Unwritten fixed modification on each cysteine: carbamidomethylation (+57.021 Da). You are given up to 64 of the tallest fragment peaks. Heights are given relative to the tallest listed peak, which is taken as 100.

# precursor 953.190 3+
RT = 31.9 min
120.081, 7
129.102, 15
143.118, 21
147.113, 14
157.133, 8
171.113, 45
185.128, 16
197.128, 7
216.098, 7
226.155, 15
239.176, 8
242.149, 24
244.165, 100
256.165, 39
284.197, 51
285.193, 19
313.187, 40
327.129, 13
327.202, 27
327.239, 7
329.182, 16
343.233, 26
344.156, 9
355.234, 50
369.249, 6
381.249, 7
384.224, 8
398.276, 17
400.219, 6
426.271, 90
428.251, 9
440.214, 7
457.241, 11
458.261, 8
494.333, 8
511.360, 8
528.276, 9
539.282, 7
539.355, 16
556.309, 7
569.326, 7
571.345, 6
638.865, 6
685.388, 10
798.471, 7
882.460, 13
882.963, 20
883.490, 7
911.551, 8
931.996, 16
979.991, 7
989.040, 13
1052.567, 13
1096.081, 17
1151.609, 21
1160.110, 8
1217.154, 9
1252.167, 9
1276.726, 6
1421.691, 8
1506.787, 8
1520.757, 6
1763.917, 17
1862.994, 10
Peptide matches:
1) AVIAAIQSGALVGAETEHLDIINLDVPK, high
PTMs: none
Chemical formula: C127H213N33O41
Calculated monoisotopic mass: 2856.5597 Da
Bond coverage: 18 of 27
Precursor neutral mass: 2856.548 Da
Order not fixed by the main ion series: A1-V2, G9-L11, G13-E17, H18-D20
Ions assigned:
120.081, 7 unassigned
129.102, 15 y1-18
143.118, 21 a2
147.113, 14 y1
157.133, 8 internal IA-28
171.113, 45 b2
185.128, 16 internal IA
197.128, 7 internal VP
216.098, 7 internal QS
226.155, 15 y2-18
239.176, 8 unassigned
242.149, 24 internal IQ
244.165, 100 y2
256.165, 39 internal IAA
284.197, 51 b3
285.193, 19 unassigned
313.187, 40 internal AIQ
327.129, 13 unassigned
327.202, 27 unassigned
327.239, 7 a4
329.182, 16 internal IQS
343.233, 26 y3
344.156, 9 internal QSGA
355.234, 50 b4
369.249, 6 internal IAAI
381.249, 7 unassigned
384.224, 8 internal AAIQ
398.276, 17 a5
400.219, 6 internal AIQS
426.271, 90 b5
428.251, 9 unassigned
440.214, 7 unassigned
457.241, 11 unassigned
458.261, 8 y4
494.333, 8 unassigned
511.360, 8 a6
528.276, 9 unassigned
539.282, 7 unassigned
539.355, 16 b6
556.309, 7 unassigned
569.326, 7 unassigned
571.345, 6 y5
638.865, 6 y11^2
685.388, 10 y6
798.471, 7 y7
882.460, 13 y16^2
882.963, 20 y16^2 13C
883.490, 7 unassigned
911.551, 8 y8
931.996, 16 y17^2
979.991, 7 unassigned
989.040, 13 unassigned
1052.567, 13 y20^2
1096.081, 17 y21^2
1151.609, 21 y22-17^2
1160.110, 8 y22^2
1217.154, 9 unassigned
1252.167, 9 y24^2
1276.726, 6 y11
1421.691, 8 unassigned
1506.787, 8 unassigned
1520.757, 6 unassigned
1763.917, 17 y16
1862.994, 10 y17

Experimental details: enzyme=trypsin. The instrument was Orbitrap Astral.